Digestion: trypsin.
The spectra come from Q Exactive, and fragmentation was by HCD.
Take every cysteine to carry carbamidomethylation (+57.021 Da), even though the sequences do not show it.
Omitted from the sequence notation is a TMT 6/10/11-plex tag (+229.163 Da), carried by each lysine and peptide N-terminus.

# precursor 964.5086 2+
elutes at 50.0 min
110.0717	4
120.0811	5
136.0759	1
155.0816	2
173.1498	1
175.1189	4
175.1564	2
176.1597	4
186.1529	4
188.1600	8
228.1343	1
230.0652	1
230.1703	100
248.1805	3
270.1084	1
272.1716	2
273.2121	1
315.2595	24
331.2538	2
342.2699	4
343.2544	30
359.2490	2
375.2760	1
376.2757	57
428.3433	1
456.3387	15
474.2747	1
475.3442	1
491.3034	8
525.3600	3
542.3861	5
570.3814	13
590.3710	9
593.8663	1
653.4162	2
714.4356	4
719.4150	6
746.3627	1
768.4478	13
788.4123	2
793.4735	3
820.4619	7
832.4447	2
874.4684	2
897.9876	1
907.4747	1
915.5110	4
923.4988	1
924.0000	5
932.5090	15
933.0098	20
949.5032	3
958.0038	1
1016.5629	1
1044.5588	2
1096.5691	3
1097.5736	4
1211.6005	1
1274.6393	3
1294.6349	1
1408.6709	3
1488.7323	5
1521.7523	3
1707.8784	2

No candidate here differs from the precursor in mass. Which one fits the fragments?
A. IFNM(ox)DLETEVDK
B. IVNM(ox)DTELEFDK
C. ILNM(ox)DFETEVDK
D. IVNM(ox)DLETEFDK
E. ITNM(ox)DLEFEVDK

Answer C: ILNM(ox)DFETEVDK.

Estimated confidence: 0.99
Peaks accounted for: 376.2757 -> y1 | 491.3034 -> y2 | 590.3710 -> y3 | 719.4150 -> y4 | 820.4619 -> y5 | 949.5032 -> y6 | 1096.5691 -> y7 | 1211.6005 -> y8 | 343.2544 -> b1 | 456.3387 -> b2 | 570.3814 -> b3 | 832.4447 -> b5 | 359.2490 -> y1-NH3 | 474.2747 -> y2-NH3 | 1294.6349 -> y9-CH4SO | 1408.6709 -> y10-CH4SO | 653.4162 -> b4-CH4SO | 768.4478 -> b5-CH4SO | 915.5110 -> b6-CH4SO | 1044.5588 -> b7-CH4SO | 1274.6393 -> b9-CH4SO | 315.2595 -> a1 | 428.3433 -> a2 | 542.3861 -> a3 | 932.5090 -> precursor-CH4SO++ | 228.1343 -> int LN | 120.0811 -> immonium F | 230.1703 -> cleaved tag | 933.0098 -> precursor-CH4SO++ isotope